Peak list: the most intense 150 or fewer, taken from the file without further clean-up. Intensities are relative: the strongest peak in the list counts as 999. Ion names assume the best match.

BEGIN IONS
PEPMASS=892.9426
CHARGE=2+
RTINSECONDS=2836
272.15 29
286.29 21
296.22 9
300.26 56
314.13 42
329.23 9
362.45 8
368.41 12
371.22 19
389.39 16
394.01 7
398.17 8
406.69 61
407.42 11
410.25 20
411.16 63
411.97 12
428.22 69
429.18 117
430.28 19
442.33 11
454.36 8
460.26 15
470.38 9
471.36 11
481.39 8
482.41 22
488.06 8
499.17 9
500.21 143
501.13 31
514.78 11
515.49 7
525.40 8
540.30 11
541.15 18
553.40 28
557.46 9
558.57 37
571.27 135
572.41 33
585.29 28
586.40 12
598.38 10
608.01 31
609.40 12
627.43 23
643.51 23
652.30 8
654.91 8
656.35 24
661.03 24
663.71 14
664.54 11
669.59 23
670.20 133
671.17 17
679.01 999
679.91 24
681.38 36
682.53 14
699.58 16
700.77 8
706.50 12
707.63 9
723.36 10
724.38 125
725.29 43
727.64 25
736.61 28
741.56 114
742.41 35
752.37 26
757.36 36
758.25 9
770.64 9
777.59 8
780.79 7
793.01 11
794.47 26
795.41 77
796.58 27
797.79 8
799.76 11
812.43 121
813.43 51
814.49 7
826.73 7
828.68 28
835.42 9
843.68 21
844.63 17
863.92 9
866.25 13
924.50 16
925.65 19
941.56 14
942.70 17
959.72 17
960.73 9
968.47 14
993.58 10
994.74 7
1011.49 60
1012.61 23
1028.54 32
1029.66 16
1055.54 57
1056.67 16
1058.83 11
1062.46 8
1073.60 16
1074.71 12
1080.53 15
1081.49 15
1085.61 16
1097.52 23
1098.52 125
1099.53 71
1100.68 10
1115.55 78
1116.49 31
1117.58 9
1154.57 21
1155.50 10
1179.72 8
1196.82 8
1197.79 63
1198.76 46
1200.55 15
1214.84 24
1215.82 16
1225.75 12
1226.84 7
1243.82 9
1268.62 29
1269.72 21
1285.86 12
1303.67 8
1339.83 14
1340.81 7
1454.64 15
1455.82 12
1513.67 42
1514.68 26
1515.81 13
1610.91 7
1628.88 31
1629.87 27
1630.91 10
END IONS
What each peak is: y2 at 272.15, a3 at 286.29, b3 at 314.13, y3 at 428.22, b4 at 429.18, b4 M+1 at 430.28, b5 at 500.21, b5 M+1 at 501.13, b6 at 571.27, b6 M+1 at 572.41, y12²⁺ at 643.51, b7 at 670.20, b7 M+1 at 671.17, y13²⁺ at 679.01, y6-NH3 at 724.38, y6-NH3 M+1 at 725.29, y6 at 741.56, y6 M+1 at 742.41, b8 at 757.36, b8 M+1 at 758.25, y7-H2O at 794.47, y7-NH3 at 795.41, y7-NH3 M+1 at 796.58, y7 at 812.43, y7 M+1 at 813.43, y9-NH3 at 1011.49, y9-NH3 M+1 at 1012.61, y9 at 1028.54, y9 M+1 at 1029.66, y10-H2O at 1097.52, y10-NH3 at 1098.52, y10-NH3 M+1 at 1099.53, y10 at 1115.55, y10 M+1 at 1116.49, y12-NH3 at 1268.62, y12-NH3 M+1 at 1269.72, b15 at 1513.67, b15 M+1 at 1514.68
Proposed peptide: [Acetyl]-SALDAAVSSEAPSERPR [very high, 99%]
Modifications: acetylation on the N-terminus | Chemical formula: C73H121N23O29 | Cleavages seen: 10 of 16

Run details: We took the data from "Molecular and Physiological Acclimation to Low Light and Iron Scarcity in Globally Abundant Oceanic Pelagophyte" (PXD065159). The sample is from Pelagomonas calceolata. The study examines how the marine pelagophyte Pelagomonas calceolata acclimates to combined iron and light limitation. Cultures grown at high or low light and iron replete, deplete, or iron-resupplied were sampled at day and night for TMT-labelled proteomics, pooled into five TMT 10-plex sets with internal reference channels and fractionated by high-pH chromatography. The protein sample was treated with trypsin for digestion. The peptide ions were fragmented by CID; the mass spectrometer was LTQ Orbitrap Velos. The fragment scans are low resolution (about ±0.5 m/z).